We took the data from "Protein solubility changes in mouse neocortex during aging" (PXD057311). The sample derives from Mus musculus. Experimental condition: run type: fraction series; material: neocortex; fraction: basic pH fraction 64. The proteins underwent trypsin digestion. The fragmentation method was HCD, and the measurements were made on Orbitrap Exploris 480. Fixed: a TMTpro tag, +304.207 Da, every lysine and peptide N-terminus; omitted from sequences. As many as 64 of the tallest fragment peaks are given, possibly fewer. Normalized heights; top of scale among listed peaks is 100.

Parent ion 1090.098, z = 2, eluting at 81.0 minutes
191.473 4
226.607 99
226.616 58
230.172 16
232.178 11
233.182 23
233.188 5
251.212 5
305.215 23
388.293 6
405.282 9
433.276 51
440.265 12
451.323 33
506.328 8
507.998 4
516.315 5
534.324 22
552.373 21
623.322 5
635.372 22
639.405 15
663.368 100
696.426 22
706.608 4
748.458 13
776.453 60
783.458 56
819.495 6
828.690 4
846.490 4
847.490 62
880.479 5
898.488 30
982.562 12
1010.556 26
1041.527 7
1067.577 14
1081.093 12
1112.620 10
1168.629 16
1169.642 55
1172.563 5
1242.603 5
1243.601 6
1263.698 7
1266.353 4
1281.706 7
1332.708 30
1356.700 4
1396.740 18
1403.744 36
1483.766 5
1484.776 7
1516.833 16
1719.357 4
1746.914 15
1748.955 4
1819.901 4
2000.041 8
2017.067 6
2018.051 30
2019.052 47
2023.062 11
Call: QTEIAYGTLDSGSTK
Est. probability: 0.99
Modifications: only the fixed ones; Calculated mass: 2178.1665 Da; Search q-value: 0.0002; Neutral mass: 2178.181 Da; Order not fixed by the main ion series: none
Identified fragments:
- b3, 663.37
- b5, 847.49
- b4, 776.45
- y5, 783.46
- y9, 1169.64
- b1, 433.28
- y11, 1403.74
- y1, 451.32
- y6, 898.49
- y10, 1332.71
- b6, 1010.56
- cleaved tag, 305.22
- a3, 635.37
- b2, 534.32
- y4, 696.43
- y2, 552.37
- b10, 1396.74
- y12, 1516.83
- b8, 1168.63
- y3, 639.41
- y14, 1746.91
- b7, 1067.58
- a4, 748.46
- a6, 982.56
- prec-H2O++, 1081.09
- y8, 1112.62
- a1, 405.28
- a2, 506.33
- b9-H2O, 1263.70
- b9, 1281.71
- b11 M+1, 1484.78
- a5, 819.50
- b11, 1483.77
- b2-H2O, 516.32
- y6-H2O, 880.48